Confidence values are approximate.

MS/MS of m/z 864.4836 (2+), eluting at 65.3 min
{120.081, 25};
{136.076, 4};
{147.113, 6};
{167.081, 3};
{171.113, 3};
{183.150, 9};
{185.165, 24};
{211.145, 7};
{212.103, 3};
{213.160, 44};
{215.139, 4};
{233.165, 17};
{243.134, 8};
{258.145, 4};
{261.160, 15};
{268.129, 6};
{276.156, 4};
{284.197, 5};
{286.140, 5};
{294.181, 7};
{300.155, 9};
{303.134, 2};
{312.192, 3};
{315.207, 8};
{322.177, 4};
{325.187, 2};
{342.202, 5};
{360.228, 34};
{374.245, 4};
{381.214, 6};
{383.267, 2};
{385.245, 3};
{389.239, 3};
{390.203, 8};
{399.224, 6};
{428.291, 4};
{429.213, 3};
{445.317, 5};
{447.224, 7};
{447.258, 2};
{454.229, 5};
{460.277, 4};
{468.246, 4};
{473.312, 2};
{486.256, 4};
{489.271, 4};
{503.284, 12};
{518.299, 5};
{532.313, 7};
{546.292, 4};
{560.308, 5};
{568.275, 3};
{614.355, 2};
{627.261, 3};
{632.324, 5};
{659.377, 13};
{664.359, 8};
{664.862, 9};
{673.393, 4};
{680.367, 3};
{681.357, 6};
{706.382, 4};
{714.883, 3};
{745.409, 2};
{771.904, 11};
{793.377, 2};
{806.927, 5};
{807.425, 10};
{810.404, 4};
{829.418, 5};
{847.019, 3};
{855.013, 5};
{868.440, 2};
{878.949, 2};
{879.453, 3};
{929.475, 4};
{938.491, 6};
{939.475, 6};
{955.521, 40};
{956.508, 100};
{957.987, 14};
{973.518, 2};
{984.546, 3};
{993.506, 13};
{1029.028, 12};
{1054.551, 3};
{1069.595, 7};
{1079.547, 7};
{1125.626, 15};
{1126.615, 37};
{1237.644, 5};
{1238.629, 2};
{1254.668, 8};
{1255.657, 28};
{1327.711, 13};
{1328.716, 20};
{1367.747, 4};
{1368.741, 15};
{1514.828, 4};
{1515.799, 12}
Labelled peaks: 147.113 y(1), 276.156 y(2), 389.239 y(3), 503.284 y(4), 632.324 y(5), 745.409 y(6), 956.508 y(8), 1069.595 y(9), 1126.615 y(10), 1255.657 y(11), 1368.741 y(12), 1515.799 y(13), 213.160 b(2), 360.228 b(3), 473.312 b(4), 659.377 b(6), 258.145 y(2)-H2O, 486.256 y(4)-NH3, 938.491 y(8)-H2O, 939.475 y(8)-NH3, 1237.644 y(11)-H2O, 1238.629 y(11)-NH3, 185.165 a(2), 445.317 a(4), 171.113 internal-GL, 183.150 internal-LP-CO, 211.145 internal-LP, 212.103 internal-PN, 215.139 internal-LE-CO, 233.165 internal-LF-CO, 243.134 internal-LE, 261.160 internal-LF, 300.155 internal-LEG, 325.187 internal-LPN, 374.245 internal-LFL, 390.203 internal-FLE, 447.224 internal-FLEG, 454.229 internal-PNLQ[Deamidated], 568.275 internal-PNLQ[Deamidated]N, 681.357 internal-PNLQ[Deamidated]NL, 120.081 imm(F)
Assignment: VLFLEGLPNLQ[Deamidated]NLEK
How sure: 95%
Mods: deamidation on Q11
Theoretical neutral mass: 1726.9505 Da
Share of listed intensity explained: 59%
Cleavages seen: 12 of 14
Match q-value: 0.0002
Source protein: Bacterioferritin BfrB (bfrB, P73287)
Protein positions: 62-76
Organism: Synechocystis sp.
Precursor neutral mass: 1726.953 Da
Residues the ladder does not order: V1-L2, P8-N9

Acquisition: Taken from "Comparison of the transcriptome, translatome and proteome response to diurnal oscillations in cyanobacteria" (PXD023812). Sample source (organism): Synechocystis sp. PCC 6803 substr. GT-I. Sample conditions: strain: PCC 6803 substrain GT-I; material: cells; medium: BG-11; setting: turbidostat photobioreactor, artificial day-night light regime, 7% CO2. Proteins were cut into peptides with trypsin. The measurements used Q Exactive HF as the mass spectrometer and HCD for fragmentation.